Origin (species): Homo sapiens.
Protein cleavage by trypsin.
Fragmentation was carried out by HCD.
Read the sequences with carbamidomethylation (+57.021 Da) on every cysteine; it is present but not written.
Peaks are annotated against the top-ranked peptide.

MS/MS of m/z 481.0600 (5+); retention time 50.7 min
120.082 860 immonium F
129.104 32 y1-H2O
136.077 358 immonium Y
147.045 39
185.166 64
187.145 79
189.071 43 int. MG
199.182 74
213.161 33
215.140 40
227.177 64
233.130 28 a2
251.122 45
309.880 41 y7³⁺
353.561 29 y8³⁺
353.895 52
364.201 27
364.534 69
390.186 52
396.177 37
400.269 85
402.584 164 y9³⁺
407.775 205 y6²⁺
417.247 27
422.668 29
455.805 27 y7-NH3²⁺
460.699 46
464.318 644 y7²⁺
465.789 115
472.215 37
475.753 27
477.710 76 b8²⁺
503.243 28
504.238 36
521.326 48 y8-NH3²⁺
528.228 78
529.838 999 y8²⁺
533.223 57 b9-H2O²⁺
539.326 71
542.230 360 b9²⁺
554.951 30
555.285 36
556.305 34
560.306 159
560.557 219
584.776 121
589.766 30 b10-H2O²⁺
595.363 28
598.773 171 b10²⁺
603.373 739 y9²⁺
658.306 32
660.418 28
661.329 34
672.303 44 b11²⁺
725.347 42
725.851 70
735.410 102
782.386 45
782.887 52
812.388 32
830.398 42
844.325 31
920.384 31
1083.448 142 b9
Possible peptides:
1. YPDKMGFDEIFMINLKRRK (90%)
Monoisotopic mass: 2400.2446 Da | Precursor error: +7.9 ppm | Share of listed intensity explained: 68% | Protein match: Procollagen galactosyltransferase 2 (COLGALT2, Q8IYK4) | Protein positions: 335-353 | Organism: Homo sapiens | Order taken from the database: Y1-D8, N14-K19